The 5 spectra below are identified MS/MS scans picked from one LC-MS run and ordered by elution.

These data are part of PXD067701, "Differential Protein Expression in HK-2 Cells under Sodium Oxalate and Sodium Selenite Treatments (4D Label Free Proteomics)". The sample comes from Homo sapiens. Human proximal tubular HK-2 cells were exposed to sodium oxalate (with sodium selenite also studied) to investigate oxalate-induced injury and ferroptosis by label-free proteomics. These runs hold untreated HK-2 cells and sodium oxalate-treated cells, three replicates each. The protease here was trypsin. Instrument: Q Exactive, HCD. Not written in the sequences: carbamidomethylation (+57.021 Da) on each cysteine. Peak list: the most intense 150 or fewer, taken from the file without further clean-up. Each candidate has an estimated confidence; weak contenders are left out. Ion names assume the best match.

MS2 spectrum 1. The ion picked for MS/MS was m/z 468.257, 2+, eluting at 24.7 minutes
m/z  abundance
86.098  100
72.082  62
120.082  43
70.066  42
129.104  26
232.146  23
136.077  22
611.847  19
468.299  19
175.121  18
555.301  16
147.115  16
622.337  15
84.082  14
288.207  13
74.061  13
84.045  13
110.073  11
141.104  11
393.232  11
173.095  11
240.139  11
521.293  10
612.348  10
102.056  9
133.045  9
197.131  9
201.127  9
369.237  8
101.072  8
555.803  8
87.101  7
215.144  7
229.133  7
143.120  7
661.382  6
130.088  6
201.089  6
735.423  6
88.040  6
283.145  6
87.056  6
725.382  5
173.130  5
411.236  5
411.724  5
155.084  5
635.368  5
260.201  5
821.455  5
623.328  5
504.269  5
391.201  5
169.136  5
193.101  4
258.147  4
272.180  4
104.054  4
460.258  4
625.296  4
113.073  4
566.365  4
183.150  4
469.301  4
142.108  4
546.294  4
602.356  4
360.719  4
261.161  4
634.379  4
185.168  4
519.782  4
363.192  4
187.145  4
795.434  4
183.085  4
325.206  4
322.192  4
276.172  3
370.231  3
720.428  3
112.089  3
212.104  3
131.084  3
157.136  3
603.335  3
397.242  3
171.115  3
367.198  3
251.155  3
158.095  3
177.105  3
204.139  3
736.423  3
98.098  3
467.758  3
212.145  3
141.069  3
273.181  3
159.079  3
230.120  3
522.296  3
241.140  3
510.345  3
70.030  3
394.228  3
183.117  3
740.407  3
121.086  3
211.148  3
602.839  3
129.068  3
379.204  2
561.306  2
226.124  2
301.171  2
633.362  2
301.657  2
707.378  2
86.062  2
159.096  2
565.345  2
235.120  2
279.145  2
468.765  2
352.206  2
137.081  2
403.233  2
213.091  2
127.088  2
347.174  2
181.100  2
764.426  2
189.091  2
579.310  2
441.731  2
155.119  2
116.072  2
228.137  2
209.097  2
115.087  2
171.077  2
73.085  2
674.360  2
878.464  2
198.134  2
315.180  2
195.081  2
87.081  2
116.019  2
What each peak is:
74.06	immonium T
84.05	immonium E-H2O
86.10	immonium L/I
87.10	immonium L/I isotope
101.07	immonium Q
102.06	a(1)
112.09	immonium R-NH3
120.08	immonium F
121.09	immonium F isotope
158.10	y(1)-NH3
173.10	a(2)
175.12	y(1)
201.09	b(2)
322.19	y(2)
347.17	int QAF
393.23	y(3)
504.27	y(4)-NH3
521.29	y(4)
522.30	y(4) isotope
622.34	y(5)
735.42	y(6)
736.42	y(6) isotope
Putative peptide: EALTQAFR
Match confidence: 85%
PTMs: none
Cleavages seen: 6 of 7
Protein: RuvB-like 2 (RUVBL2, Q9Y230)

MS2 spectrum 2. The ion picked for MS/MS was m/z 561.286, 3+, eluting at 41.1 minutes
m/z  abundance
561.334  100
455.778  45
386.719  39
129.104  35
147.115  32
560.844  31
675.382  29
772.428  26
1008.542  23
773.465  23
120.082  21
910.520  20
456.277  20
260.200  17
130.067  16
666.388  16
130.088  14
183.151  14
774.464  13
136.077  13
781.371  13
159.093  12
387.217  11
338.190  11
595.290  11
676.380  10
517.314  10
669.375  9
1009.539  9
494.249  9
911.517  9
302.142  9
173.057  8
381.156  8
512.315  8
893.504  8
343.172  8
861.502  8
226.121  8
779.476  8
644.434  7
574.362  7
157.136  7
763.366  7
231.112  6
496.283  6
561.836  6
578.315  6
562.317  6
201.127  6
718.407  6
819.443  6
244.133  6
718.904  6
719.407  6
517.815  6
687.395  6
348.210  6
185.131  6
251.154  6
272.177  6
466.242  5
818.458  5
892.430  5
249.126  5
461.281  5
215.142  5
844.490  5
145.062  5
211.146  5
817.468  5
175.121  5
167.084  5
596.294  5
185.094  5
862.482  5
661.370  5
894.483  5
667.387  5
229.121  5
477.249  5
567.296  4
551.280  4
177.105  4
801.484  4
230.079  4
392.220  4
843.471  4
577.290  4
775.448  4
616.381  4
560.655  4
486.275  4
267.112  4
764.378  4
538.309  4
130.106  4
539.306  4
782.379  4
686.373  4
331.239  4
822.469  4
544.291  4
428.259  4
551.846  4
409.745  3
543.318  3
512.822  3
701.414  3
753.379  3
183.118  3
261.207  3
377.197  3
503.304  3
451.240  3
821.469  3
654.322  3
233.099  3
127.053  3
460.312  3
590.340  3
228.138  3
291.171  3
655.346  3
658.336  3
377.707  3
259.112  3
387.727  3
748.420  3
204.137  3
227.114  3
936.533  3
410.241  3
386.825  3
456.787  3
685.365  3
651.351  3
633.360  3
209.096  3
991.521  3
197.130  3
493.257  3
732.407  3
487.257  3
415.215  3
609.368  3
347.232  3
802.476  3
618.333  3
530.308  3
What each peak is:
129.10	y(1)-H2O
130.09	y(1)-NH3
130.11	y(1)-H2O isotope
145.06	a(2)
147.12	y(1)
159.09	immonium W
173.06	b(2)
204.14	y(2)
291.17	y(3)
338.19	y(7)^2+
381.16	b(4)
386.72	y(8)^2+
387.22	y(8)^2+ isotope
392.22	y(4)
451.24	y(9)^2+
567.30	a(6)
578.32	y(6)
595.29	b(6)
596.29	b(6) isotope
651.35	y(12)^2+
675.38	y(7)
676.38	y(7) isotope
753.38	a(7)
763.37	b(7)-H2O
772.43	y(8)
781.37	b(7)
782.38	b(7) isotope
Putative peptide: DGAHLTWEPPSVTSGK
Match confidence: 99%
PTMs: none
Cleavages seen: 11 of 15
Protein: Host cell factor 1 (HCFC1, P51610)

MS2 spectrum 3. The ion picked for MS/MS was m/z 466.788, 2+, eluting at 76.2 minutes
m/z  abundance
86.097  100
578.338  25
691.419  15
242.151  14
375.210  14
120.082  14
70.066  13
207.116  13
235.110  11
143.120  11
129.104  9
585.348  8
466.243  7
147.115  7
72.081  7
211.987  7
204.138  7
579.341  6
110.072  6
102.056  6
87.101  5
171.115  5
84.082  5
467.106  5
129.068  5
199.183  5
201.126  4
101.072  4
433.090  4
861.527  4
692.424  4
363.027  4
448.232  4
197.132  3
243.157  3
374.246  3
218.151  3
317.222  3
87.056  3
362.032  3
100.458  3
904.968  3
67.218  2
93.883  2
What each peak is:
84.08	immonium K-NH3
86.10	immonium L/I
87.10	immonium L/I isotope
101.07	a(2)
120.08	immonium F
129.07	b(2)
129.10	y(1)-H2O
143.12	int GL-CO
147.12	y(1)
171.12	int GL
204.14	y(2)
242.15	b(3)
243.16	b(3) isotope
317.22	y(3)
374.25	y(4)
375.21	int LGFG
578.34	y(6)
579.34	y(6) isotope
691.42	y(7)
692.42	y(7) isotope
861.53	y(9)
Putative peptide: AGLLGFGLGK
Match confidence: 99%
PTMs: none
Cleavages seen: 8 of 9
Protein: OCIA domain-containing protein 2 (OCIAD2, Q56VL3)

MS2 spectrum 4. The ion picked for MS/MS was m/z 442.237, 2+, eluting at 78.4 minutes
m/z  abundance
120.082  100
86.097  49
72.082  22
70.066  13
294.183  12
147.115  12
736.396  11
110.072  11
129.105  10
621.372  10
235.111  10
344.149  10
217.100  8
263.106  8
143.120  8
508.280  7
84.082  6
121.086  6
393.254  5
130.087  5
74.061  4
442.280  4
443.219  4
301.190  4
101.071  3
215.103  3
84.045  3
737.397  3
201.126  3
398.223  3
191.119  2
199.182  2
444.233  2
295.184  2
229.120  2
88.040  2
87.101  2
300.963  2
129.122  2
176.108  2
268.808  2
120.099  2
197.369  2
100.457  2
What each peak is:
72.08	immonium V
84.08	immonium K-NH3
86.10	immonium L/I
87.10	immonium L/I isotope
88.04	immonium D
120.08	immonium F
121.09	immonium F isotope
129.11	y(1)-H2O
130.09	y(1)-NH3
147.12	y(1)
201.13	int DL-CO
229.12	int DL
235.11	a(2)
263.11	b(2)
294.18	y(2)
295.18	y(2) isotope
344.15	int DLD
393.25	y(3)
443.22	int DLDV
508.28	y(4)
621.37	y(5)
736.40	y(6)
737.40	y(6) isotope
Putative peptide: FDLDVFK
Match confidence: 99%
PTMs: none
Cleavages seen: 6 of 6
Protein: 2-oxoglutarate dehydrogenase complex component E1 (OGDH, Q02218)

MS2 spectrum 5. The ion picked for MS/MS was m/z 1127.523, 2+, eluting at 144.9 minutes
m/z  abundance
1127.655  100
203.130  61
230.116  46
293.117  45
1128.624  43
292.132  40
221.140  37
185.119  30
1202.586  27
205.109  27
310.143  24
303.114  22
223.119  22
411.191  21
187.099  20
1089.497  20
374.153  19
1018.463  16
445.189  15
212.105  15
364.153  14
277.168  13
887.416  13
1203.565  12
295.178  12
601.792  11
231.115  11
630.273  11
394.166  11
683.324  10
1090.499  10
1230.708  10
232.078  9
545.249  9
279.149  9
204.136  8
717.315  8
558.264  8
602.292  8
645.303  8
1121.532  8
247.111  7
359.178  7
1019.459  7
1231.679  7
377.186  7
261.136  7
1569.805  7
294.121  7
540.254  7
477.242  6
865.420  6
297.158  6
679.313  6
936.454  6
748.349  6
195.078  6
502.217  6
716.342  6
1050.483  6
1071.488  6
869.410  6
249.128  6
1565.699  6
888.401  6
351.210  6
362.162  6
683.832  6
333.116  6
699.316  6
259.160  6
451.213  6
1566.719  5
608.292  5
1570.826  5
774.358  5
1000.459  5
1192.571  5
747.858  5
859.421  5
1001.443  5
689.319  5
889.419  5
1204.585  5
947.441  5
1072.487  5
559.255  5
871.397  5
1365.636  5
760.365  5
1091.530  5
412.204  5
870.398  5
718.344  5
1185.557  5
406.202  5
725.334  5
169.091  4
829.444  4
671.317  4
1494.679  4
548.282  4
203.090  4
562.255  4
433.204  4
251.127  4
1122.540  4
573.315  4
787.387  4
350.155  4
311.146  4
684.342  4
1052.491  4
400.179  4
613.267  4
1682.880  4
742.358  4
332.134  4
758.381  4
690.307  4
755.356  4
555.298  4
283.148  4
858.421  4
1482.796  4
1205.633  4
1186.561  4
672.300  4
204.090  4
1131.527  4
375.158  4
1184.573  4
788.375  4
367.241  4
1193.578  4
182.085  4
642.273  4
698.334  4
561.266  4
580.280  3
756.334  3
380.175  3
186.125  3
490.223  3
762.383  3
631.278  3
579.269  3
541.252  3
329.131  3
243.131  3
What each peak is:
182.09	y(1)
232.08	b(2)
292.13	y(2)-H2O
293.12	y(2)-NH3
294.12	y(2)-NH3 isotope
303.11	b(3)
310.14	y(2)
311.15	y(2) isotope
332.13	int EAM
350.16	int AMF
359.18	int FTQ-H2O
364.15	int YEA
374.15	b(4)
375.16	b(4) isotope
377.19	int FTQ
394.17	y(3)-NH3
406.20	int LYE
411.19	y(3)
445.19	b(5)
477.24	int ALYE
502.22	b(6)
540.25	y(4)-H2O
558.26	y(4)
630.27	b(7)
631.28	b(7) isotope
717.32	b(8)
859.42	a(10)
869.41	b(10)-H2O
870.40	b(10)-NH3
871.40	b(10)-NH3 isotope
887.42	b(10)
1000.46	b(11)-H2O
1001.44	b(11)-NH3
1018.46	b(11)
1019.46	b(11) isotope
1071.49	b(12)-H2O
1072.49	b(12)-H2O isotope
1089.50	b(12)
1090.50	b(12) isotope
1184.57	b(13)-H2O
1185.56	b(13)-NH3
1186.56	b(13)-NH3 isotope
1202.59	b(13)
1365.64	b(14)
1494.68	b(15)
1565.70	b(16)
Putative peptide: ACAAAGQSGLMALYEAMFTQY
Match confidence: 99%
PTMs: only the fixed ones
Cleavages seen: 18 of 20
Protein: Delta-1-pyrroline-5-carboxylate synthase (ALDH18A1, P54886)